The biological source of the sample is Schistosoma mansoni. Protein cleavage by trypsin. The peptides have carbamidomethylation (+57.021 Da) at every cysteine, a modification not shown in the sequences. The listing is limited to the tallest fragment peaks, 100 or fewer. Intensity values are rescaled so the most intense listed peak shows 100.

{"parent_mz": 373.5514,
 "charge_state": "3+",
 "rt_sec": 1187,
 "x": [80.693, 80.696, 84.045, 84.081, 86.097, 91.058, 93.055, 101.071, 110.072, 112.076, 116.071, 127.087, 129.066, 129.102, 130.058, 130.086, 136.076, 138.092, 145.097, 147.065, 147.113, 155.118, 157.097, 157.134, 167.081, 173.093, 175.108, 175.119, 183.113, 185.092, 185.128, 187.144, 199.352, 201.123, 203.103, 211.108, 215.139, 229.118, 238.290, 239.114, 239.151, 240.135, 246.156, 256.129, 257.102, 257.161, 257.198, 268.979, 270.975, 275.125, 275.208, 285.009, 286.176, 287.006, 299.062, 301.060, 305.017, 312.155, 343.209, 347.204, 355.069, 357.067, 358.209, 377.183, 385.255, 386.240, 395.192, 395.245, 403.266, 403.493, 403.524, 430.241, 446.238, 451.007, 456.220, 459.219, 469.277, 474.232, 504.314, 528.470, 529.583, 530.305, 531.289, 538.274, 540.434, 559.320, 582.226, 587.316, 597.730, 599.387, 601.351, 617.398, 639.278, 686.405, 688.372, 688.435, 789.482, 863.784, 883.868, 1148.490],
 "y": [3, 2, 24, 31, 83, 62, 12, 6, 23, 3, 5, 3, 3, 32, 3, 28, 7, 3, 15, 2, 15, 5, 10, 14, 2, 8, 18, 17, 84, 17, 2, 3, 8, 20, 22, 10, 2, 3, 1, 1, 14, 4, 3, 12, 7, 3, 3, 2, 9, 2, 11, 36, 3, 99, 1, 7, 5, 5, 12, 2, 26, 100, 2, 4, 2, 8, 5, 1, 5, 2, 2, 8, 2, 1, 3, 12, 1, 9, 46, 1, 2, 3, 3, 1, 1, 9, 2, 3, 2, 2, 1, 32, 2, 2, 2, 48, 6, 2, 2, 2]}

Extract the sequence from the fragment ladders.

The precursor at m/z 373.5514, charge 3+, has a neutral mass of 1117.632 Da.

y ions, from the C-terminus, starting at water plus a proton (19.018):
y1 147.113: +128.095 = K
y2 275.208: +128.095 = K
y3 403.266: +128.058 = Q
y4 504.314: +101.048 = T
y5 617.398: +113.084 = L/I
y6 688.435: +71.037 = A
y7 789.482: +101.047 = T
The whole peptide (MH+) lies 329.16 above the last y ion, matching a gap of unknown composition

From these steps alone: <gap 329.16>TALTQKK. Read L as L or I.

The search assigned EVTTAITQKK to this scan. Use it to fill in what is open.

EVT weighs 329.159, for the gap of 329.16.
Total: 1117.634 Da calculated, 1117.632 Da from the precursor.

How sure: firm, 99%
Peak labels:
* 84.045 = imm E-H2O
* 84.081 = imm K-NH3
* 86.097 = imm L/I
* 101.071 = imm Q
* 129.102 = y1-H2O
* 130.086 = y1-NH3
* 147.113 = y1
* 201.123 = a2
* 211.108 = b2-H2O
* 229.118 = b2
* 257.198 = y2-H2O
* 275.208 = y2
* 286.176 = int(TAI)
* 312.155 = b3-H2O
* 358.209 = int(TQK)
* 385.255 = y3-H2O
* 386.240 = y3-NH3
* 395.245 = y7^2
* 403.266 = y3
* 504.314 = y4
* 599.387 = y5-H2O
* 617.398 = y5
* 688.435 = y6
* 789.482 = y7